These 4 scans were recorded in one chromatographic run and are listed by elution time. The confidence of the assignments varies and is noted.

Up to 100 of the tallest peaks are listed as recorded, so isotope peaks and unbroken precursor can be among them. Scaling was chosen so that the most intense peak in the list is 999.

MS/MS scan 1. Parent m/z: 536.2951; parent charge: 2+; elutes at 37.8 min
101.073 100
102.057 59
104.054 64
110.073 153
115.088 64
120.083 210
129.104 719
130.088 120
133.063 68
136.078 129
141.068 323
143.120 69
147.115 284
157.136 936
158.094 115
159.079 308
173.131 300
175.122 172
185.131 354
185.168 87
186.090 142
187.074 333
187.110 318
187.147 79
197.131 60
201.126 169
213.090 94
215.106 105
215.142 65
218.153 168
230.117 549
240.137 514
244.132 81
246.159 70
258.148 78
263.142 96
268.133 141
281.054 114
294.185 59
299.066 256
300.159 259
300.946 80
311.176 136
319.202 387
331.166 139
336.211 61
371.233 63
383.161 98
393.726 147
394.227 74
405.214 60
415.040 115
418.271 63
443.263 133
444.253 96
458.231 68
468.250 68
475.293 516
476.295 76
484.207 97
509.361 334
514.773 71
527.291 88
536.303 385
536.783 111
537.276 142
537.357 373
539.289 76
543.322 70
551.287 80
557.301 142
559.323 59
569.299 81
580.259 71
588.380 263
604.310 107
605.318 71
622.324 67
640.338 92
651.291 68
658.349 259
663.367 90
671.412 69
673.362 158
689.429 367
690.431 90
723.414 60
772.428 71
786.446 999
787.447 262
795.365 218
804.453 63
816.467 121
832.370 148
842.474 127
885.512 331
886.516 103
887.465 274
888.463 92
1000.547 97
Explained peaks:
y1 +K: 147.115
y2 +A: 218.153
y3 +T: 319.202
y4 +V: 418.271
y5 +G: 475.293
y6 +L: 588.380
y7 +T: 689.429
y8 +D(-h2o): 786.446
y8 2+: 393.726
y9 +V: 885.512
y9 2+: 443.263
y10 +D: 1000.547
b2 +AD: 187.074
b4 +VD(-h2o): 383.161
b5 +T: 484.207
y1-H2O: 129.104
y1-NH3: 130.088
y2-NH3: 201.126
y7-H2O: 671.412
y7-H2O 2+: 336.211
b3-H2O: 268.133
a2: 159.079
a3: 258.148
prec-H2O 2+: 527.291
int(TLGV): 371.233
y8 2+ iso1: 394.227
y5 iso1: 476.295
y7 iso1: 690.431
y8 iso1: 787.447
y9 iso1: 886.516
Proposed peptide: ADVD(-h2o)TLGVTAK, probability 0.85

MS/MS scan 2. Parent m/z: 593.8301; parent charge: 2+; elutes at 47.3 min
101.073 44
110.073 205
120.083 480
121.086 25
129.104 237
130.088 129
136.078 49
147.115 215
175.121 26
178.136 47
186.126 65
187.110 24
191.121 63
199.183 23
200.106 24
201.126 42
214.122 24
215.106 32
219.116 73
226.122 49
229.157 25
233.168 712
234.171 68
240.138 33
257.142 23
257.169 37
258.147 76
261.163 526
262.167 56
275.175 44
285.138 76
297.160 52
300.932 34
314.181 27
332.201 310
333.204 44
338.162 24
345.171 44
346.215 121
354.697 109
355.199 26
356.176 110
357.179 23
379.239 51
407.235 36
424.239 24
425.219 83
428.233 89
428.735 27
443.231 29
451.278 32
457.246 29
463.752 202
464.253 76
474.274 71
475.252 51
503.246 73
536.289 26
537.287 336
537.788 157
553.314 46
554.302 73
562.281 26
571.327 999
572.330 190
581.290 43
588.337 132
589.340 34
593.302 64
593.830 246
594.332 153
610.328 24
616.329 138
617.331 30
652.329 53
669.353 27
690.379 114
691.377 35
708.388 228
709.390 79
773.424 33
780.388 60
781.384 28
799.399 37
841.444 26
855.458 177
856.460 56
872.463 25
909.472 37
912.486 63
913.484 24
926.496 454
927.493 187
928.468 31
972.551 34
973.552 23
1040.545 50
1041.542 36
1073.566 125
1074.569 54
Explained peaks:
y1 +K: 147.115
y2 +Q: 275.175
y3 +A: 346.215
y4 +Q: 474.274
y5 +P: 571.327
y6 +H: 708.388
y6 2+: 354.697
y7 +F: 855.458
y7 2+: 428.233
y8 +A: 926.496
y8 2+: 463.752
y9 +F: 1073.566
y9 2+: 537.287
b2 +IF: 261.163
b3 +A: 332.201
b5 +FH: 616.329
b7 +PQ: 841.444
b8 +A: 912.486
b9 +Q: 1040.545
y1-H2O: 129.104
y1-NH3: 130.088
y2-NH3: 258.147
y4-NH3: 457.246
y5-NH3: 554.302
y8-NH3: 909.472
a2: 233.168
a5: 588.337
prec 2+: 593.830
int(FA-CO): 191.121
int(QA): 200.106
int(FA): 219.116
int(PQ): 226.122
int(FH-CO): 257.142
int(FH): 285.138
int(PQA): 297.160
int(AFH): 356.176
int(PQAQ): 425.219
int(FAFH): 503.246
imm Q: 101.073
imm H: 110.073
imm F: 120.083
imm F iso1: 121.086
a2 iso1: 234.171
b2 iso1: 262.167
b3 iso1: 333.204
y6 2+ iso1: 355.199
int(AFH) iso1: 357.179
y7 2+ iso1: 428.735
y8 2+ iso1: 464.253
y9 2+ iso1: 537.788
y5 iso1: 572.330
a5 iso1: 589.340
prec 2+ iso1: 594.332
b5 iso1: 617.331
y6 iso1: 709.390
y7 iso1: 856.460
b8 iso1: 913.484
y8 iso1: 927.493
b9 iso1: 1041.542
y9 iso1: 1074.569
Proposed peptide: IFAFHPQAQK, probability 0.99

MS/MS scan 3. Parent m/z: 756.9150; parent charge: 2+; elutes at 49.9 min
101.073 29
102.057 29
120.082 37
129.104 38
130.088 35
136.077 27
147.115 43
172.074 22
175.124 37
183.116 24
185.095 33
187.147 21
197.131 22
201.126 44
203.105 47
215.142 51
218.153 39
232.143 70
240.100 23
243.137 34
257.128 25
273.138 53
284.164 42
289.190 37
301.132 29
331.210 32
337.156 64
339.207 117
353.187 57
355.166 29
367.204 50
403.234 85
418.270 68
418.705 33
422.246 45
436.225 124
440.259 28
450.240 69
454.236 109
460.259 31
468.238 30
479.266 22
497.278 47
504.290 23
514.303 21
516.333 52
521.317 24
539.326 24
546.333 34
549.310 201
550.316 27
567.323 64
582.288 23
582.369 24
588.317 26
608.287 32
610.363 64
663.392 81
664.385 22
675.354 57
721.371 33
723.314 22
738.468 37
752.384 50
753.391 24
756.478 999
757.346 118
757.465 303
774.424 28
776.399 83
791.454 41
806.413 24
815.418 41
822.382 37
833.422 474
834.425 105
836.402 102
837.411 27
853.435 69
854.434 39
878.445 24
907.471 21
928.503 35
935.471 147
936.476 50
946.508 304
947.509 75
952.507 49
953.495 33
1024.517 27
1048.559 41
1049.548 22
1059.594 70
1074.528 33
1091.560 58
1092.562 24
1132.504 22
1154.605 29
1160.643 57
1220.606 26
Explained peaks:
y1 +R: 175.124
y2 +G: 232.143
y3 +V: 331.210
y4 +E: 460.259
y5 +Q: 588.317
y6 +S: 675.354
y7 +T: 776.399
y8 +G: 833.422
y9 +I: 946.508
y10 +L: 1059.594
y11 +T: 1160.643
b4: 353.187
b5 +T: 454.236
b6 +L: 567.323
y8-H2O: 815.418
y9-H2O: 928.503
b5-H2O: 436.225
b6-H2O: 549.310
a6: 539.326
imm Q: 101.073
imm E: 102.057
b6-H2O iso1: 550.316
y8 iso1: 834.425
y9 iso1: 947.509
Proposed peptide: N(-nh3)GVVTLIGTSQEVGR, probability 0.50

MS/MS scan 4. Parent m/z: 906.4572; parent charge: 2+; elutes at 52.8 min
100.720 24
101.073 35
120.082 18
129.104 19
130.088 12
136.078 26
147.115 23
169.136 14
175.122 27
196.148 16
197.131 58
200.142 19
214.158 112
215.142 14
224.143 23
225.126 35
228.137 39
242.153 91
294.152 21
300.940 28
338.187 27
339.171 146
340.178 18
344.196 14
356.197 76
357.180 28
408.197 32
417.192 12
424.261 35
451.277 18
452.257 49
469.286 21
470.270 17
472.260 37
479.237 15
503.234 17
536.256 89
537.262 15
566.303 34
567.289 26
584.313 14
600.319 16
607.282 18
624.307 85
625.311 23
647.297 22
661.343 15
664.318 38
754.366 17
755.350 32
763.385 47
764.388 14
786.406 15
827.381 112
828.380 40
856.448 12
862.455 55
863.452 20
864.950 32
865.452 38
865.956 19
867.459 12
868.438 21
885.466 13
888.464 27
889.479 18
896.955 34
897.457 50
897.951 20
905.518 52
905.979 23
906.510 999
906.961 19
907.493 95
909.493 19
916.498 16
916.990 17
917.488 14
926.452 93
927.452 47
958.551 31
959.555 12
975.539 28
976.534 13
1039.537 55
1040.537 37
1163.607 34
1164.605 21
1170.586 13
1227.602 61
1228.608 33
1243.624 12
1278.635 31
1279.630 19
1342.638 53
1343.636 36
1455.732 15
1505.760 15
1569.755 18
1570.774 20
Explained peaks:
y1 +K: 147.115
y2 +M(ox): 294.152
y3 +N: 408.197
y4 +A: 479.237
y5 +G: 536.256
y6 +Q: 664.318
y7 +Y: 827.381
y8 +V: 926.452
y9 +I: 1039.537
y10 +M: 1170.586
y11 +G: 1227.602
y12 +D: 1342.638
y13 +L: 1455.732
y14 +N: 1569.755
b2 +QL: 242.153
b3 +N: 356.197
b4 +L: 469.286
b5 +D: 584.313
b8 +GMI: 885.466
y1-H2O: 129.104
y1-NH3: 130.088
y3-CH4SO: 344.196
y5-CH4SO: 472.260
y6-CH4SO: 600.319
y6-NH3: 647.297
y7-CH4SO: 763.385
y8-CH4SO: 862.455
y9-CH4SO: 975.539
y11-CH4SO: 1163.607
y12-CH4SO: 1278.635
y14-CH4SO: 1505.760
b2-H2O: 224.143
b2-NH3: 225.126
b3-H2O: 338.187
b3-NH3: 339.171
b4-H2O: 451.277
b4-NH3: 452.257
b5-H2O: 566.303
b5-NH3: 567.289
b6-NH3: 624.307
b7-H2O: 754.366
b7-NH3: 755.350
b8-H2O: 867.459
b8-NH3: 868.438
a1: 101.073
a2: 214.158
prec-H2O 2+: 896.955
int(LN-CO): 200.142
int(LN): 228.137
imm Y: 136.078
b3-NH3 iso1: 340.178
y5 iso1: 537.262
b6-NH3 iso1: 625.311
y7-CH4SO iso1: 764.388
y7 iso1: 828.380
y8-CH4SO iso1: 863.452
prec-H2O 2+ iso1: 897.457
prec-H2O 2+ iso2: 897.951
y8 iso1: 927.452
y9-CH4SO iso1: 976.534
y9 iso1: 1040.537
y11-CH4SO iso1: 1164.605
y11 iso1: 1228.608
y12-CH4SO iso1: 1279.630
y12 iso1: 1343.636
Proposed peptide: QLNLDGMIVYQGANM(ox)K via the M+1 peak, probability 0.99

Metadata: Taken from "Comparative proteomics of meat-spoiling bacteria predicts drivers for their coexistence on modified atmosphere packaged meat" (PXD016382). Sample details: material: bacterial cells; medium: meat simulation medium; time: exponential growth phase. Proteolytic enzyme: trypsin. The fragmentation method was HCD, and the measurements were made on Q Exactive HF-X.